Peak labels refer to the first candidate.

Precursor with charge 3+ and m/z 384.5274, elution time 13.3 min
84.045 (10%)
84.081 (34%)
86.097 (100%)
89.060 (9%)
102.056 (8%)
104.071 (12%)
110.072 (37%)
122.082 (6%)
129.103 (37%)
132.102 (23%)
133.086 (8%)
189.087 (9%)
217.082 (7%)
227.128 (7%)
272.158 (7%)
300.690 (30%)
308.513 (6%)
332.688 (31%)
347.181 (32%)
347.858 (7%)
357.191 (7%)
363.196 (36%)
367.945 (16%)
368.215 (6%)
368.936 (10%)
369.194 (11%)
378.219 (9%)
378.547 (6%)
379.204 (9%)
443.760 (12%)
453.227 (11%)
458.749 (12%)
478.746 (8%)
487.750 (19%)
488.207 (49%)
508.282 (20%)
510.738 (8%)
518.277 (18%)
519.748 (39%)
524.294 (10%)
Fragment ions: 132.102 is y1 +L; 332.688 is y5++; 217.082 is b2 +SE; 488.207 is b4 +RD; 510.738 is b8++; 300.690 is y5-CH4SO++; 189.087 is a2; 363.196 is precursor-CH4SO+++; 84.045 is immonium E-H2O; 84.081 is immonium K-NH3; 86.097 is immonium L/I; 102.056 is immonium E
First choice: SERDM[Oxidation]KKEL, 65% or none of these, 35%
Measured neutral mass: 1150.560 Da

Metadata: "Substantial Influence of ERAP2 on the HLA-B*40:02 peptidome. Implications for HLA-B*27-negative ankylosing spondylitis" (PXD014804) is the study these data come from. The sample under study is from Homo sapiens. Conditions of this sample: strain: HMy2.C1R transfected with HLA-B*40:02; material: B lymphoblastoid cells; extract: HLA class I-bound peptides (W6/32 immunoaffinity, acid elution). Measurement was carried out with no protease digestion. Instrument = Q Exactive; fragmentation = HCD.